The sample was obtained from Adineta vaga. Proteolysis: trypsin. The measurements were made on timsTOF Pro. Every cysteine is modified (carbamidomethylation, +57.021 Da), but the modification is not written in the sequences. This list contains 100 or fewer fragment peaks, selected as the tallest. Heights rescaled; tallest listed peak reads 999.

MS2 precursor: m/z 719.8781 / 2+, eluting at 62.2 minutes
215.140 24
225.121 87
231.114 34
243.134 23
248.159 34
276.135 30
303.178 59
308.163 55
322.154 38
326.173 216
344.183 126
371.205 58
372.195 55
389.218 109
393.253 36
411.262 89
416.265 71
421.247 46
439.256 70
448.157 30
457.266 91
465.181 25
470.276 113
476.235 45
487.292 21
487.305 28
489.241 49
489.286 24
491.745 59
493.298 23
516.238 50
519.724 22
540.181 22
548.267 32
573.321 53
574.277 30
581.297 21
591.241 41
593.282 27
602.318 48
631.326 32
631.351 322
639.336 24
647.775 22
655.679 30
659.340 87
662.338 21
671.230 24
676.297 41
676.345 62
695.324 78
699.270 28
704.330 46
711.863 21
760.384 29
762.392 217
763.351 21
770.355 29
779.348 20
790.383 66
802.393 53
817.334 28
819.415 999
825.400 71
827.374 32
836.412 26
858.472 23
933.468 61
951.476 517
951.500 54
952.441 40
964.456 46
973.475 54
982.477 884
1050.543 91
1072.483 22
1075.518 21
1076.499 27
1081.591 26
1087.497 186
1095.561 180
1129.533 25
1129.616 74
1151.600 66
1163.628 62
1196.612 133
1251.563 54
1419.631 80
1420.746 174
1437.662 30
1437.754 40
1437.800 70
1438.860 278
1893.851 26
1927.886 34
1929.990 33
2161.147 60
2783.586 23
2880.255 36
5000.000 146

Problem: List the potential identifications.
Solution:
1) EITIYGMGSALQR (firm)

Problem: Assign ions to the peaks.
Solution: 215.140: a2, 225.121: b2-H2O, 243.134: b2, 303.178: y2, 326.173: b3-H2O, 344.183: b3, 416.265: y3, 439.256: b4-H2O, 457.266: b4, 470.276: y4-NH3, 491.745: y9²⁺, 602.318: b5-H2O, 631.351: y6, 659.340: b6-H2O, 762.392: y7, 790.383: b7-H2O, 802.393: y8-NH3, 819.415: y8, 952.441: b9, 982.477: y9, 1095.561: y10, 1196.612: y11

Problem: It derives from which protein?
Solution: Ribonuclease P protein subunit p20 (EDS130_LOCUS19822, A0A814NWN8, Adineta ricciae), residues 58 to 70 (not unique: other genes encoding it, 1).

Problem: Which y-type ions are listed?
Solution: y2, y3, y6, y7, y8, y9, y10 and y11.

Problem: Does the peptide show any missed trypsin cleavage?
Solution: Missed sites: 0.